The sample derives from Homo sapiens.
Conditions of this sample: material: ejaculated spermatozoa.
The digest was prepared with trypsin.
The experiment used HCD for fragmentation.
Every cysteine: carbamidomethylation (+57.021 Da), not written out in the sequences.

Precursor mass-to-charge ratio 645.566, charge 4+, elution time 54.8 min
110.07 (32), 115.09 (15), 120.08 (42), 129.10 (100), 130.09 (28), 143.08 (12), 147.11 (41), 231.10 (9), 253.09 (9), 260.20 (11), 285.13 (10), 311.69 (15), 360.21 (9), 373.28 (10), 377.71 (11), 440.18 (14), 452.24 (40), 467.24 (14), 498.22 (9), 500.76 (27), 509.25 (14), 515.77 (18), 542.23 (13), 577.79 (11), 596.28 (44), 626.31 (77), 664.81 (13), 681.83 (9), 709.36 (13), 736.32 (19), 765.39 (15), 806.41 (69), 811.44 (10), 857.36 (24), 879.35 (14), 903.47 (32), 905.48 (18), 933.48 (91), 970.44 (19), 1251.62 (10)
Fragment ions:
  110.07 immonium H
  115.09 a(2)
  120.08 immonium F
  129.10 y(1)-H2O
  130.09 y(1)-NH3
  143.08 b(2)
  147.11 y(1)
  260.20 y(2)
  373.28 y(3)
  377.71 y(6)++
  498.22 internal PPSTN(deam)
  542.23 b(5)
  577.79 y(10)++
  626.31 y(11)++
  664.81 b(11)++
  681.83 y(12)-H2O++
  736.32 b(19)+++
  857.36 b(7)
  970.44 b(8)
  1251.62 y(11)
Leading candidate: AAFHDWELKTEPPSTN(deam)HEDILK
P(correct): 90%
Mods: deamidation on N16; Protein's organism: Homo sapiens; Residues whose order the peaks leave open: F3-D5, W6-E7, K9-E11, P13-N16, H17-D19